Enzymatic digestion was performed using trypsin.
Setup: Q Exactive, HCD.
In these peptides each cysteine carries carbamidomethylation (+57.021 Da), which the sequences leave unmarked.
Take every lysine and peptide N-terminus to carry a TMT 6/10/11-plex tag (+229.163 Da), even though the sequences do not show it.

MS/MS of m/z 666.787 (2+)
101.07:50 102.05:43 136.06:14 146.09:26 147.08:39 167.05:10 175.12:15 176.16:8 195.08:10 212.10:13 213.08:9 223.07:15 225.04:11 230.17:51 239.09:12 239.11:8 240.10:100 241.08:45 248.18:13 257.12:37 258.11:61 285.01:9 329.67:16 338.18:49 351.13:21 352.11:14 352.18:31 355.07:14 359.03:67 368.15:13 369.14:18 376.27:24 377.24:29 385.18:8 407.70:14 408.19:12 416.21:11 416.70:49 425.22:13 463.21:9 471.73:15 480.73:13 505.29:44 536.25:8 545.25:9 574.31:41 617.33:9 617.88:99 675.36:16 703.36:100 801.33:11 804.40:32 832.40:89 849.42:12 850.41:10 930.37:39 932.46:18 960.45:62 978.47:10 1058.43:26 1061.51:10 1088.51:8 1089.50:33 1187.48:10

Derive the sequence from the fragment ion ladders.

The 2+ precursor ion, m/z 666.787, has neutral mass 1331.559 Da.

b-ion series, N-terminus onward, starting at 1.007 (a proton):
b1 377.24: +376.23 = F with the terminal +229.16
b2 505.29: +128.05 = Q
b(n) 801.33: +296.04 = unidentified residues
b(n) 930.37: +129.04 = E
b(n) 1058.43: +128.06 = Q
Remaining mass between the last b ion and MH+ - H2O: 256.13 = maybe Q + Q

So far the sequence reads FQ<296.04>EQ<256.13>, with masses in place of the unread parts.

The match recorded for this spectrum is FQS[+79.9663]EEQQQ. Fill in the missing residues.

Gap 296.04 -> S[+79.9663]E (296.041)
Gap 256.13 -> QQ (256.117)
Calculated mass 1331.560 Da; observed 1331.559 Da.

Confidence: 99%
Peaks accounted for:
* 101.07 = imm. Q
* 102.05 = imm. E
* 147.08 = y1
* 230.17 = tag ion
* 257.12 = y2-H2O
* 258.11 = y2-NH3
* 377.24 = b1
* 385.18 = y3-H2O
* 505.29 = b2
* 574.31 = b3-H3PO4
* 703.36 = b4-H3PO4
* 801.33 = b4
* 832.40 = b5-H3PO4
* 930.37 = b5
* 960.45 = b6-H3PO4
* 1058.43 = b6
* 1088.51 = b7-H3PO4